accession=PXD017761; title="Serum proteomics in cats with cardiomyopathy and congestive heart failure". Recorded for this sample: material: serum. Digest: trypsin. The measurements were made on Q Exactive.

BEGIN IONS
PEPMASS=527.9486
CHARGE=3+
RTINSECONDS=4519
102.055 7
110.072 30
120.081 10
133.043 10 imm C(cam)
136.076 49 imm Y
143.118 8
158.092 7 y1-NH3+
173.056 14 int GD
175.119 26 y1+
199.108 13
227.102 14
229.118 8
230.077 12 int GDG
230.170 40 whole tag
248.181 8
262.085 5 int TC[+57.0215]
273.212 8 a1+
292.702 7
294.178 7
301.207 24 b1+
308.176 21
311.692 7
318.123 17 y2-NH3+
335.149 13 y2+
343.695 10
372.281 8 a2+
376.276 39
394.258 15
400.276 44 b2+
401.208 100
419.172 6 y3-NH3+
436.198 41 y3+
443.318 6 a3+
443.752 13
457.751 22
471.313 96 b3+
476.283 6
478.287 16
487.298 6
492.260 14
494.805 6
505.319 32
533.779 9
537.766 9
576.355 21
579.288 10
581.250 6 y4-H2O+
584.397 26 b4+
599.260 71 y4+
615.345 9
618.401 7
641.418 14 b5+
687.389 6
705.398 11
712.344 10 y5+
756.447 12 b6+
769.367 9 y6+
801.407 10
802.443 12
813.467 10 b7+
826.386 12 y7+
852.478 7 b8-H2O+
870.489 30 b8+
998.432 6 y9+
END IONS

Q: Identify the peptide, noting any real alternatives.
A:
* [+229.1629]-AVALGDGGLYTC[+57.0215]R	0.99